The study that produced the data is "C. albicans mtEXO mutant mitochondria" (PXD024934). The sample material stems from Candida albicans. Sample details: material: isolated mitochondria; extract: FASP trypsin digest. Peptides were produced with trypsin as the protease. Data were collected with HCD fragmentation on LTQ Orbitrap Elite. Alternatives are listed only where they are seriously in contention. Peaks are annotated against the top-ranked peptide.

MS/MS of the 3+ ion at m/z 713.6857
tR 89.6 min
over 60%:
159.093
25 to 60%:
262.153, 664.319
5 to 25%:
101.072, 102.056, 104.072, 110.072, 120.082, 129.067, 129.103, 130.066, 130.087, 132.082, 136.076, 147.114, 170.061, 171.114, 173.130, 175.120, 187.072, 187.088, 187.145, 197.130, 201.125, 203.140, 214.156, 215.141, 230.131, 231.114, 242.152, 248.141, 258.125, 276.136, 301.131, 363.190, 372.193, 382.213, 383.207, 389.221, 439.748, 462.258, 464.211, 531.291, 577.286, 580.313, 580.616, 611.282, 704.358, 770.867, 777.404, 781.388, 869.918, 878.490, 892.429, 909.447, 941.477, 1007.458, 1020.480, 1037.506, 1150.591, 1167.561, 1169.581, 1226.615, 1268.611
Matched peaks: 175.120 = y1 +R, 531.291 = y4 +NIE, 878.490 = y7 +PHL, 439.748 = y7 2+, 1167.561 = y9 +C(+57.02)E, 1268.611 = y10 +T, 770.867 = y13 2+ +SNA, 869.918 = y15 2+ +PT, 215.141 = b2 +LT, 382.213 = y6-H2O 2+, 197.130 = b2-H2O, 383.207 = b3-H2O, 909.447 = b16-H2O 2+, 187.145 = a2, 102.056 = imm E, 110.072 = imm H, 159.093 = imm W
Proposed sequence: LTWPTSNATC(+57.02)EPHLNIER
Confidence: good, 90%
Other candidates: none found
Calculated mass: 2138.0215 Da
Matched intensity: 32%
Backbone bonds with an ion: 8 of 17
Organism: Candida albicans
Observed mass: 2138.035 Da
Order not fixed by the main ion series: L1-T2, P4-T5, S6-A8, C10-E11, P12-L14, N15-E17
Likely co-fragmented peptide: QFIQQGLFSDSR [z=2] - 262.153 = y2, 276.136 = b2, 389.221 = b3, 464.211 = y4, 611.282 = y5, 781.388 = y7, 1037.506 = y9, 1150.591 = y10